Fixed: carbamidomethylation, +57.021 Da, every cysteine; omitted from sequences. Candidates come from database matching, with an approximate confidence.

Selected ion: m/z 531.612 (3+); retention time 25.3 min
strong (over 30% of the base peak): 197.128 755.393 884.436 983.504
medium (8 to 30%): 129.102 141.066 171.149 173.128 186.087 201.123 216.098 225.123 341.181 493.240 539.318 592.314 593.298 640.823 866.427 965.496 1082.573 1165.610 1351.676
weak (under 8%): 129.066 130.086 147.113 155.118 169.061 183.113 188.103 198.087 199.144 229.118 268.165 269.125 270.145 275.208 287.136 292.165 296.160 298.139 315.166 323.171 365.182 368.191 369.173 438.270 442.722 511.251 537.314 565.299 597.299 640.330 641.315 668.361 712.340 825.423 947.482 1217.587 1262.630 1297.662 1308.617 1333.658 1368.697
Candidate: (-18.01)-ELANTVVESETYKK (70%)
Observed mass: 1591.814 Da
Peak assignments: {"129.102": "y1-H2O", "130.086": "y1-NH3", "147.113": "y1", "171.149": "int. VV-CO", "173.128": "int. TV-CO", "183.113": "int. TV-H2O", "186.087": "int. AN", "188.103": "int. NT-CO", "197.128": "a2", "198.087": "int. NT-H2O", "199.144": "int. VV", "201.123": "int. TV", "216.098": "int. NT", "225.123": "b2", "229.118": "int. VE", "268.165": "a3", "269.125": "int. ANT-H2O", "275.208": "y2", "287.136": "int. ANT", "292.165": "int. YK", "296.160": "b3", "315.166": "int. NTV", "438.270": "y3", "442.722": "y7++", "493.240": "b5-H2O", "511.251": "b5", "539.318": "y4", "592.314": "y10++", "593.298": "b6-NH3", "640.330": "y11-H2O++", "640.823": "y11-NH3++", "668.361": "y5", "755.393": "y6", "866.427": "y7-H2O", "884.436": "y7", "965.496": "y8-H2O", "983.504": "y8", "1082.573": "y9", "1165.610": "y10-H2O", "1297.662": "y11", "1351.676": "y12-NH3", "1368.697": "y12"}

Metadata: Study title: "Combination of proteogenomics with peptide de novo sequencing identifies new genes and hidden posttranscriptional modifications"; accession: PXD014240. The sample is from Sordaria macrospora. The sample: strain: R19027 (wild type); genotype: wild type; genome: PRJNA391581; material: mycelium; time: 7 days; medium: BMM liquid medium; method: trypsin digestion, pH 8. Proteolytic enzyme: trypsin.